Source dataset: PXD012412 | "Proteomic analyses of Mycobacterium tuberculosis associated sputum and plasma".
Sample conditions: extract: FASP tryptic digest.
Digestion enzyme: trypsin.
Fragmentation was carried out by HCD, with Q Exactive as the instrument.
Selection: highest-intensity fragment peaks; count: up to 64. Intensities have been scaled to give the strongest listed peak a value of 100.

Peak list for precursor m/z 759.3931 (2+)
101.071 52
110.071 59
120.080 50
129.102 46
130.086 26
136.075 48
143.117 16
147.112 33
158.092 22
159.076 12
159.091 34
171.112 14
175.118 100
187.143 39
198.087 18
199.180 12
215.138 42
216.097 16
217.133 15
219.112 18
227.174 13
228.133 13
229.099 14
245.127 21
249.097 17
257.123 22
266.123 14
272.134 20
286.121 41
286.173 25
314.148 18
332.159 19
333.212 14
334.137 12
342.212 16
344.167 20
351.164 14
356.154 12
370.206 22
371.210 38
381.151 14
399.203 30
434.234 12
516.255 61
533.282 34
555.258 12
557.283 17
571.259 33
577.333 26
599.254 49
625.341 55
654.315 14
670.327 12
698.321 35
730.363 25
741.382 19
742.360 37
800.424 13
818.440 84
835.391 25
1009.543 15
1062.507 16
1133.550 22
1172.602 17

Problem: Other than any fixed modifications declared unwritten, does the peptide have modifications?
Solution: No modification to report.

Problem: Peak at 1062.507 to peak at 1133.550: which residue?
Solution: Delta = 71.043; match: alanine (A) (residue mass 71.037).

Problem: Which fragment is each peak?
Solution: y1 at 175.12 | y4 at 434.23 | y8 at 835.39 | y10 at 1062.51 | y11 at 1133.55 | b2 at 215.14 | b3 at 286.17 | y1-NH3 at 158.09 | a2 at 187.14

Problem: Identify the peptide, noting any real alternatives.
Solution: TLAVANITNADSATR (very high, 99%)

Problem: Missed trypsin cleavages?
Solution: No missed sites.

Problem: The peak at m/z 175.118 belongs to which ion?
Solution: m/z 175.118, ion y1, the last residue (R), charge 1+.

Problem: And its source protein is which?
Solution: Stomatin (STOM, P27105, Homo sapiens), residues 130 to 144.